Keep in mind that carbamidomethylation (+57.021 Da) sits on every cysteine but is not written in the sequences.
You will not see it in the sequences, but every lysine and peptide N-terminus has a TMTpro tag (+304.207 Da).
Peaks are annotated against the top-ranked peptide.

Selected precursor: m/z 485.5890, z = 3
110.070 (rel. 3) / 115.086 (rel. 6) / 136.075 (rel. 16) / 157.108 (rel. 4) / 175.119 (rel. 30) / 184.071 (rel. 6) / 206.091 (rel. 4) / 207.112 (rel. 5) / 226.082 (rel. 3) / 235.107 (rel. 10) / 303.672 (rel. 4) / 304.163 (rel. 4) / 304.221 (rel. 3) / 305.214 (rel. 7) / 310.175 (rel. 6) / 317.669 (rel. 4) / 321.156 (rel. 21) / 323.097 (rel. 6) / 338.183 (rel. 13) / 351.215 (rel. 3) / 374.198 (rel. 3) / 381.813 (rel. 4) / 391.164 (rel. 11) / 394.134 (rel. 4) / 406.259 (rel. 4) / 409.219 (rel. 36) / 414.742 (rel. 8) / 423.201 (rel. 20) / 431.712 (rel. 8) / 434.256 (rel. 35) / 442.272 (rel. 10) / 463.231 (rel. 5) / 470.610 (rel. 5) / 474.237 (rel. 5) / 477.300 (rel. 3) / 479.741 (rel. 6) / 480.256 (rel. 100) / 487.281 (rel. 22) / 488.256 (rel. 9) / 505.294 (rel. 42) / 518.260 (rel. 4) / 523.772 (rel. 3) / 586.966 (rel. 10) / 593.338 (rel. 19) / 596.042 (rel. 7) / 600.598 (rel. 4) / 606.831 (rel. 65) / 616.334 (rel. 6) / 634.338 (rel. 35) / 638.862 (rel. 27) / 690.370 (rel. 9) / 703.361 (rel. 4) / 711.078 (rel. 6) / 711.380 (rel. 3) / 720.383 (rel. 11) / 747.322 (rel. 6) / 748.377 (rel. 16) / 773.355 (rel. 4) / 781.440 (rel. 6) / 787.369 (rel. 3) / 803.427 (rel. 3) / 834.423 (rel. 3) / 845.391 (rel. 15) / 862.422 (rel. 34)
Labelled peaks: 175.119 -> y1, 338.183 -> y2, 409.219 -> y3, 480.256 -> y4, 593.338 -> y5, 434.256 -> b1, 505.294 -> b2, 634.338 -> b3, 748.377 -> b4, 862.422 -> b5, 157.108 -> y1-H2O, 321.156 -> y2-NH3, 463.231 -> y4-NH3, 487.281 -> b2-H2O, 845.391 -> b5-NH3, 406.259 -> a1, 477.300 -> a2, 720.383 -> a4, 834.423 -> a5, 207.112 -> int AY-CO, 235.107 -> int AY, 136.075 -> imm Y, 305.214 -> tag ion
Assignment: EAENNLAAYR
Est. probability: 0.99
Molecular formula: C56[13C]7H100N16[15N]2O21; Matched intensity: 61%; Taxon: Homo sapiens; Stretches of unproven order: none

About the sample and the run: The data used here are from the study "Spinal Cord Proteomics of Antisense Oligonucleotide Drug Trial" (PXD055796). Sample organism: Homo sapiens. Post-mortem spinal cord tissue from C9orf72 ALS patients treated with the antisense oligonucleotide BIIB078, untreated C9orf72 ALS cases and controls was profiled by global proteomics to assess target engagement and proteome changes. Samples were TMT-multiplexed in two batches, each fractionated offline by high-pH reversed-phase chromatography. Recorded for this sample: run type: fraction series; material: spinal cord tissue; extract: high-pH reversed-phase peptide fraction; fraction: 54. Enzyme used for proteolysis: trypsin. How were the spectra acquired? On Orbitrap Astral, using HCD.